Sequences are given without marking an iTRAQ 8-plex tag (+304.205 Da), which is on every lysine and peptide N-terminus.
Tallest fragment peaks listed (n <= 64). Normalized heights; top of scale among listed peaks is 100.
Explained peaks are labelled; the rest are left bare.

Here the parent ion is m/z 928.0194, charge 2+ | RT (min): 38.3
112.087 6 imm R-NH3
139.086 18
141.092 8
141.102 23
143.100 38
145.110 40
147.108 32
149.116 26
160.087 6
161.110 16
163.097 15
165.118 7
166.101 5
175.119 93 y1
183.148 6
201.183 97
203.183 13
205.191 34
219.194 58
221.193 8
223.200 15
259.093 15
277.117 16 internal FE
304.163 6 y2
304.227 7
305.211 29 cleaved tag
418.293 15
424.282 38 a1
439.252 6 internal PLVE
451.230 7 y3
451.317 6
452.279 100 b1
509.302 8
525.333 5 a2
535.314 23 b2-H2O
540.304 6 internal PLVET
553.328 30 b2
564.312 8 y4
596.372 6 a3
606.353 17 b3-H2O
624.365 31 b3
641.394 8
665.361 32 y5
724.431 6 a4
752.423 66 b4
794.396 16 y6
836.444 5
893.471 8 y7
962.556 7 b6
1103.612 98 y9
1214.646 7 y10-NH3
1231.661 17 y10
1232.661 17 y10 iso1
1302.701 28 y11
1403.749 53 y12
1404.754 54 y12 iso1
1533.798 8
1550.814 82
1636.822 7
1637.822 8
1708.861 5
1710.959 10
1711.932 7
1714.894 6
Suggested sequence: FTAQPLVETIFER
Conf.: 0.99
Other contenders: none
Mods: only the fixed ones
Monoisotopic mass: 1854.0194 Da
Precursor mass error: +2.6 ppm
Matched intensity: 56%
Backbone bonds with an ion: 11 of 12

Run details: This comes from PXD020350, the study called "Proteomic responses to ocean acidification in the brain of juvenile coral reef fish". The sample was obtained from Acanthochromis polyacanthus. The proteins underwent trypsin digestion. Recorded on Q Exactive HF.